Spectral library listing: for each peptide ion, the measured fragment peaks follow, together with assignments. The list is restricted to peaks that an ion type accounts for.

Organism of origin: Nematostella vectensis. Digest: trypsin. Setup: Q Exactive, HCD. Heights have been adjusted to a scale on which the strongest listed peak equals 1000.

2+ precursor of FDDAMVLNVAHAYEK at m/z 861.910
120.081 / 1000 <immonium F> | 129.102 / 527 <y1-H2O> | 130.086 / 205 <y1-NH3> | 136.076 / 756 <immonium Y> | 147.113 / 121 <y1> | 235.107 / 196 <a2> |
258.145 / 104 <y2-H2O> | 263.102 / 116 <b2> | 302.098 / 205 <int(DDA)> | 318.113 / 97 <int(DAM)> | 378.129 / 585 <b3> | 439.222 / 226 <y3> |
449.166 / 259 <b4> | 510.258 / 243 <y4> | 580.209 / 108 <b5> | 647.311 / 232 <y5> | 718.354 / 471 <y6> | 817.417 / 101 <y7> |
852.892 / 442 <prec-H2O++> | 931.461 / 444 <y8> | 1044.550 / 685 <y9> | 1143.608 / 397 <y10> | 1274.654 / 123 <y11>
Assignment confidence: near certain

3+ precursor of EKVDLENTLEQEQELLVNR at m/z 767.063
175.119 / 385 <y1> | 240.134 / 426 <b2-H2O> | 258.144 / 238 <b2> | 289.162 / 514 <y2> | 371.193 / 285 <int(LEQ)> | 388.231 / 759 <y3> |
501.314 / 962 <y4> | 614.396 / 1000 <y5> | 743.442 / 771 <y6> | 871.501 / 704 <y7> | 929.459 / 237 <b8> | 963.485 / 405 <y16-NH3++> |
1000.542 / 562 <y8> | 1128.602 / 308 <y9> | 1257.642 / 279 <y10>
Assignment confidence: near certain

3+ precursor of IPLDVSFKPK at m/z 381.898
84.081 / 123 <immonium K-NH3> | 86.097 / 1000 <immonium L/I> | 120.081 / 222 <immonium F> | 129.102 / 258 <y1-H2O> | 130.086 / 31 <y1-NH3> | 147.113 / 50 <y1> |
183.149 / 290 <a2> | 187.108 / 50 <int(VS)> | 201.124 / 60 <int(LD-CO)> | 207.113 / 141 <int(SF-CO)> | 211.144 / 93 <b2> | 215.103 / 21 <int(DV)> |
226.155 / 61 <y2-H2O> | 229.118 / 60 <int(LD)> | 235.107 / 38 <int(SF)> | 244.166 / 159 <y2> | 276.171 / 46 <int(FK)> | 284.124 / 10 <int(DVS-H2O)> |
302.134 / 24 <int(DVS)> | 326.171 / 160 <int(PLD)> | 344.202 / 206 <y9+++> | 353.219 / 22 <y6++> | 363.201 / 12 <int(SFK)> | 372.264 / 34 <y3> |
425.239 / 32 <int(PLDV)> | 439.257 / 11 <b4> | 467.273 / 31 <y8++> | 515.801 / 77 <y9++> | 519.330 / 29 <y4> | 606.361 / 93 <y5> |
705.429 / 46 <y6> | 820.453 / 129 <y7> | 933.533 / 35 <y8> | 934.537 / 36 <y8 13C>
Assignment confidence: near certain

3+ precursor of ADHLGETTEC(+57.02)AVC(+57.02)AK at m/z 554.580
129.102 / 1000 <y1-H2O> | 130.086 / 207 <y1-NH3> | 133.043 / 230 <immonium C(cam)> | 147.113 / 339 <y1> | 218.150 / 158 <y2> | 324.130 / 206 <b3> |
331.145 / 154 <int(C(+57.02)AV)> | 378.180 / 478 <y3> | 437.214 / 154 <b4> | 477.249 / 350 <y4> | 548.285 / 410 <y5> | 623.279 / 205 <b6> |
706.315 / 153 <b7-H2O> | 708.317 / 527 <y6> | 724.328 / 130 <b7> | 807.363 / 113 <b8-H2O> | 837.358 / 210 <y7>
Assignment confidence: near certain